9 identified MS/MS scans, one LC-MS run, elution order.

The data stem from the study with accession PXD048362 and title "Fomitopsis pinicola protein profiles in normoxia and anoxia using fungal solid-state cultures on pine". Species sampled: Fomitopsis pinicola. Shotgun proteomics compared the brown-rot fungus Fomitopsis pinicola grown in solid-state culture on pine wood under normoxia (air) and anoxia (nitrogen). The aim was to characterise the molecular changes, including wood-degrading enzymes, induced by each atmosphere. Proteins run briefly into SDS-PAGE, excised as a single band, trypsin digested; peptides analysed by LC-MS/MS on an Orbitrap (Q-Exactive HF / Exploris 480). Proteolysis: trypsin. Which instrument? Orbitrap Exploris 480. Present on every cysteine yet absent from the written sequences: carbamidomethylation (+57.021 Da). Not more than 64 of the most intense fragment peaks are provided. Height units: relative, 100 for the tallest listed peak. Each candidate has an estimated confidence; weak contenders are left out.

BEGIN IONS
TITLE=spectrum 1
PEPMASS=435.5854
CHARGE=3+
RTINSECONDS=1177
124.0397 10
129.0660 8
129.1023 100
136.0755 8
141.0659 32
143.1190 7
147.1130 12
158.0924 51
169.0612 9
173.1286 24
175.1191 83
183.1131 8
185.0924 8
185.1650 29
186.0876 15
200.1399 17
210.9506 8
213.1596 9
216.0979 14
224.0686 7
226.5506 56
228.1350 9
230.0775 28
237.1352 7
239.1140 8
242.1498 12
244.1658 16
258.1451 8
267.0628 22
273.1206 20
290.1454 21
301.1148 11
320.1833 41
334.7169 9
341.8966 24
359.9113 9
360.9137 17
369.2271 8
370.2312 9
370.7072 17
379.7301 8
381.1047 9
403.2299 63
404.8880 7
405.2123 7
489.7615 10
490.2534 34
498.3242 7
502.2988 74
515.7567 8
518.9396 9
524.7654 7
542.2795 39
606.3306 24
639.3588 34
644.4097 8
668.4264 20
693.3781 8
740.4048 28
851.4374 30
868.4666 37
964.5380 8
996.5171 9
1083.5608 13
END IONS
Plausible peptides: {"GAIVIGTTSTKEK": 0.90}
Modified residues: none; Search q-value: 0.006; Neutral mass: 1303.734 Da; Stretches of unproven order: G1-A2, I5-T7, T8-E12
Fragment matches: b2 129.0660, y1-H2O 129.1023, y1 147.1130, b3 242.1498, y2-H2O 258.1451, y6 693.3781, y9 964.5380

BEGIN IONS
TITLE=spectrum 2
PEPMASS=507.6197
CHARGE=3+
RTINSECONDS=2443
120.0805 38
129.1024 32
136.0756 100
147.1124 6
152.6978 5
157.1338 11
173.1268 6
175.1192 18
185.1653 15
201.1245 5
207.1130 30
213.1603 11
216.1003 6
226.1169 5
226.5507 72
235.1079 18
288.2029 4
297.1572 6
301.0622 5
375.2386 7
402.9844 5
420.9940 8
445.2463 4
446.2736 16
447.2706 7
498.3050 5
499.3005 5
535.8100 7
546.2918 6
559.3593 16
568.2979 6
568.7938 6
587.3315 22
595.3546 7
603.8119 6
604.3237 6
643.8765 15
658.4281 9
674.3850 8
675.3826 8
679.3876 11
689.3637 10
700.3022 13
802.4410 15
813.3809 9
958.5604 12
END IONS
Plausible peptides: {"YALSQGDKVIATVR": 0.99}
Modified residues: none; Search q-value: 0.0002; Neutral mass: 1519.837 Da; Stretches of unproven order: S4-Q5, G6-K8, T12-V13
Fragment matches: immonium Y 136.0756, LS-CO internal 173.1268, y1 175.1192, VI-CO internal 185.1653, LS internal 201.1245, a2 207.1130, VI internal 213.1603, SQ internal 216.1003, b2 235.1079, y3 375.2386, y4 446.2736, y5 559.3593, y11^2 587.3315, y12^2 643.8765, y6 658.4281, y13^2 679.3876, y9 958.5604

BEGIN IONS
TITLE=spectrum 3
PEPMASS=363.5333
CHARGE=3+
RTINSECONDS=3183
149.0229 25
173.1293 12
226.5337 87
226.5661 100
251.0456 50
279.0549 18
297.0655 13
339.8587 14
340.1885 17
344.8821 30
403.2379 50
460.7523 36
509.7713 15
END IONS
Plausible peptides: {"APDVRDFLR": 0.90}
Modified residues: none; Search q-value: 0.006; Neutral mass: 1087.578 Da; Stretches of unproven order: A1-P2, V4-R9
Fragment matches: y6^2 403.2379, y7^2 460.7523

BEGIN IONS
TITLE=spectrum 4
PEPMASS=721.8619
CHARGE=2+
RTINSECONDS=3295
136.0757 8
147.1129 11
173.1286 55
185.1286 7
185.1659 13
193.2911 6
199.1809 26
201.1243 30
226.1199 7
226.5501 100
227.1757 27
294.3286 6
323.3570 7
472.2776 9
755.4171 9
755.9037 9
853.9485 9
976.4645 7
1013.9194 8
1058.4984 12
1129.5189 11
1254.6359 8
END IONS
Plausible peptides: {"TVLATEFQNYEK": 0.90}
Modified residues: none; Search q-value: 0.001; Neutral mass: 1441.709 Da; Stretches of unproven order: T1-V2, T5-E11
Fragment matches: immonium Y 136.0757, y1 147.1129, a2 173.1286, b2 201.1243, y8 1058.4984, y9 1129.5189

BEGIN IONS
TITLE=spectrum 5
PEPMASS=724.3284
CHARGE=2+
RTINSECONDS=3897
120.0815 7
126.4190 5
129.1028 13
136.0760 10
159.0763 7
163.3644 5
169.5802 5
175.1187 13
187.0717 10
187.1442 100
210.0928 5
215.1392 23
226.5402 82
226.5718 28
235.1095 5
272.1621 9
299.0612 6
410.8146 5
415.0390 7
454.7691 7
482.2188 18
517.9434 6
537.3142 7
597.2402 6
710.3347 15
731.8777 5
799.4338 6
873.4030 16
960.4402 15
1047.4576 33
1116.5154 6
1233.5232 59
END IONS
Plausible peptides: {"TLGESSYLDCFR": 0.99}
Modified residues: only the fixed ones; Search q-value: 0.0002; Neutral mass: 1446.642 Da; Stretches of unproven order: T1-L2, C10-F11
Fragment matches: immonium F 120.0815, immonium Y 136.0760, GE-CO internal 159.0763, y1 175.1187, GE internal 187.0717, a2 187.1442, b2 215.1392, b3 272.1621, y3 482.2188, y4 597.2402, y5 710.3347, y6 873.4030, y7 960.4402, y8 1047.4576, y10 1233.5232

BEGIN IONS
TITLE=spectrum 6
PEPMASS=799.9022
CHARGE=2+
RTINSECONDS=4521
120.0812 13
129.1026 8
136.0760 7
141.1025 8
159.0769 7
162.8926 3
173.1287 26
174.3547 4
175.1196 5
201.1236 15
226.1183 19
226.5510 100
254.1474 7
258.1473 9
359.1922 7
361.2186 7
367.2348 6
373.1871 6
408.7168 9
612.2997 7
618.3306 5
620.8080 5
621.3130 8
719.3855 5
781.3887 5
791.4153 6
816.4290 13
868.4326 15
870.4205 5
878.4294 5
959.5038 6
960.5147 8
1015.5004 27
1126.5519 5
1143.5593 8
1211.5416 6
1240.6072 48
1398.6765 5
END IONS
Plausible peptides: {"SLGTPQFSYAWVSR": 0.99}
Modified residues: none; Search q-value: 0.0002; Neutral mass: 1597.790 Da; Stretches of unproven order: S1-L2, A10-W11, V12-S13
Fragment matches: immonium F 120.0812, immonium Y 136.0760, GT internal 159.0769, a2 173.1287, y1 175.1196, b2 201.1236, PQ internal 226.1183, b3 258.1473, b4 359.1922, y3 361.2186, PQF internal 373.1871, y10-NH3^2 612.2997, y5 618.3306, y10^2 620.8080, y10^2 isotope 621.3130, y6 781.3887, y7 868.4326, y8 1015.5004, y9 1143.5593, y10 1240.6072, y12 1398.6765

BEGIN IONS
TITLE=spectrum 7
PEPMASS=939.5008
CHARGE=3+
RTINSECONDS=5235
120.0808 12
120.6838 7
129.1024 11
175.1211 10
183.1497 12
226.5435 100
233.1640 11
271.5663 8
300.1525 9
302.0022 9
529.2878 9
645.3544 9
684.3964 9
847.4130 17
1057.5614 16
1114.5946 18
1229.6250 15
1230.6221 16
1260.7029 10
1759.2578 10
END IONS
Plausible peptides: {"LADFVVYKPNVDLLDGPISNTQEIR": 0.90}
Modified residues: none; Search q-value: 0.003; Neutral mass: 2815.481 Da; Stretches of unproven order: L1-D3, F4-V6, Y7-L14, P17-I18, S19-I24
Fragment matches: immonium F 120.0808, y1 175.1211, b3 300.1525, y9^2 529.2878, b6 645.3544, y7 847.4130, y9 1057.5614, y10 1114.5946, y11 1229.6250, y11 isotope 1230.6221

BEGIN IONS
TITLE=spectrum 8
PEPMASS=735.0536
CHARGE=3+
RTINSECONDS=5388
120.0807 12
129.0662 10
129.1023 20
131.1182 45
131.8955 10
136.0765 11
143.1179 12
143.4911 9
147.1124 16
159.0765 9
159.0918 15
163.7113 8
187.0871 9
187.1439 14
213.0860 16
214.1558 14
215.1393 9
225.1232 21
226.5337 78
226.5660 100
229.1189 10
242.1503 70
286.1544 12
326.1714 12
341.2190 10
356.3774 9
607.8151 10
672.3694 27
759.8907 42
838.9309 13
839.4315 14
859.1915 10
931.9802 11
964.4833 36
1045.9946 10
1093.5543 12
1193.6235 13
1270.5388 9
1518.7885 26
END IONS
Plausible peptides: {"LQVWSAPDLTKPLFEEAMK": 0.90}
Modified residues: none; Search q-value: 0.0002; Neutral mass: 2202.139 Da; Stretches of unproven order: L1-Q2, S5-A6, P7-L9, T10-K11, P12-M18
Fragment matches: immonium F 120.0807, y1-H2O 129.1023, y1 147.1124, immonium W 159.0918, a2 214.1558, b2-NH3 225.1232, b2 242.1503, PDL internal 326.1714, b3 341.2190, y13^2 759.8907, y15^2 838.9309, y15^2 isotope 839.4315, y16^2 931.9802, y8 964.4833, y10 1193.6235, y13 1518.7885

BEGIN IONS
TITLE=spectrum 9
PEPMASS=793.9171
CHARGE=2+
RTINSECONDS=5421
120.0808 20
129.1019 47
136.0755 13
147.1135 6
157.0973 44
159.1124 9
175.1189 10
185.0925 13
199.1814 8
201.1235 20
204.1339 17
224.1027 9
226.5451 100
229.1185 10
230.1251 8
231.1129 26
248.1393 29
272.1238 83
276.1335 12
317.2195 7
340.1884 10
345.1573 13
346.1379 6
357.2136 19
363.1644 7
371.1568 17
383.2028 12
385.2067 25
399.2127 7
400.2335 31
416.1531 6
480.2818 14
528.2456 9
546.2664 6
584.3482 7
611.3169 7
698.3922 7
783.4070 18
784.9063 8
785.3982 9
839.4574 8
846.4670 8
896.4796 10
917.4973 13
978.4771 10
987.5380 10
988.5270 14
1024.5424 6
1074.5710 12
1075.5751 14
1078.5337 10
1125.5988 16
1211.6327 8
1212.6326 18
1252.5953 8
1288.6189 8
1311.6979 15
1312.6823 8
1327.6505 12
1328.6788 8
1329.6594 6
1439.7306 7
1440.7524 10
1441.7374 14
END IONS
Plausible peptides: {"QFSVTQLTAMYLGK": 0.99}
Modified residues: none; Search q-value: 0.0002; Neutral mass: 1585.820 Da; Stretches of unproven order: Q1-F2, T8-A9
Fragment matches: immonium F 120.0808, y1-H2O 129.1019, immonium Y 136.0755, y1 147.1135, y2 204.1339, a2 248.1393, b2 276.1335, y3 317.2195, b3-H2O 345.1573, b3-NH3 346.1379, b3 363.1644, y7-H2O^2 383.2028, y4 480.2818, b5-NH3 546.2664, y5 611.3169, y7 783.4070, prec-H2O^2 784.9063, prec-NH3^2 785.3982, y8 896.4796, y9 1024.5424, y10 1125.5988, b11-H2O 1252.5953, y12 1311.6979, y13-H2O 1440.7524, y13-NH3 1441.7374